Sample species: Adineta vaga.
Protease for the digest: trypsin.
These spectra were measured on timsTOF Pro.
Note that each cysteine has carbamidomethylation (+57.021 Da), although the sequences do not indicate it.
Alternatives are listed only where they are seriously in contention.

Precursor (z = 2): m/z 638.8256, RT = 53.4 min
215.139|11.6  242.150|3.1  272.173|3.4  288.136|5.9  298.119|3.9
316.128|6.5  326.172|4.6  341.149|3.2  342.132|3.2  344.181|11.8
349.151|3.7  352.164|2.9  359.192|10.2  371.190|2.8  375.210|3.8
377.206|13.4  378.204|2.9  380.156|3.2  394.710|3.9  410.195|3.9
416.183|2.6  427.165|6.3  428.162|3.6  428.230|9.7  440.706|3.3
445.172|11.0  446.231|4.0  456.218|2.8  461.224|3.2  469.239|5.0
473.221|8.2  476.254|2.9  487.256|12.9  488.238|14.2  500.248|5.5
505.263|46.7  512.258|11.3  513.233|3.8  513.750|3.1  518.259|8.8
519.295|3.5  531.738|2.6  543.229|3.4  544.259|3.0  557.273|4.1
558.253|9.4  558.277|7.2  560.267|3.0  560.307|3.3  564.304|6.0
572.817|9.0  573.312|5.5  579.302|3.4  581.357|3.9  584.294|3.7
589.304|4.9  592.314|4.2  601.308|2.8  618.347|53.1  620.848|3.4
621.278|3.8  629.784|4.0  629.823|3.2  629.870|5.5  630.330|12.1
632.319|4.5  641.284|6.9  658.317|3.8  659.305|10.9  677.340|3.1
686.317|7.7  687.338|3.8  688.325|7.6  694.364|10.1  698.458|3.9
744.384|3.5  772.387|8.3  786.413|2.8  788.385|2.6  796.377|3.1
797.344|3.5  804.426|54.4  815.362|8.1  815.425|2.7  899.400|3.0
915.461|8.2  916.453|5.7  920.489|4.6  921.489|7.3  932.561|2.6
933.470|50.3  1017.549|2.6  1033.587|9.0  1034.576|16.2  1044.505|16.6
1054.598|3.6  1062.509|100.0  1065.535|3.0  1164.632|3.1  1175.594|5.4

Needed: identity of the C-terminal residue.
Lysine, i.e. K.

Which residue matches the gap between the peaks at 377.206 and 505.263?
The spacing of 128.057 matches glutamine (Q), whose residue mass is 128.059.

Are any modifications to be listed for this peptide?
None to report.

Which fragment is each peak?
215.139 = b_2; 242.150 = internal IQ; 288.136 = internal EW-CO; 298.119 = internal EW-H2O; 316.128 = internal EW; 326.172 = b_3-H2O; 344.181 = b_3; 359.192 = y_3-H2O; 371.190 = internal IQE; 377.206 = y_3; 427.165 = internal EEW-H2O; 428.230 = internal WIQ; 445.172 = internal EEW; 473.221 = b_4; 487.256 = y_4-H2O; 488.238 = y_4-NH3; 505.263 = y_4; 557.273 = internal EWIQ; 558.253 = internal LEEW; 579.302 = y_9-H2O 2+; 618.347 = y_5; 629.823 = p-H2O 2+; 659.305 = b_5; 772.387 = b_6; 786.413 = y_6-H2O; 804.426 = y_6; 915.461 = y_7-H2O; 933.470 = y_7; 1044.505 = y_8-H2O; 1062.509 = y_8; 1175.594 = y_9

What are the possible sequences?
TLEEWIQETK
Certainty: very strong

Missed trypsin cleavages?
No site was missed.

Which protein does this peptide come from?
NmrA-like family domain-containing protein 1 (XAT740_LOCUS27120, A0A815B9F7, Adineta ricciae), residues 283 to 292; it is shared, with other genes numbering 1.

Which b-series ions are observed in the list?
b2, b3, b4, b5 and b6.

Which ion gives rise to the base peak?
For m/z 1062.509, the assignment is y_8: the last 8 residues (EEWIQETK), charge 1+.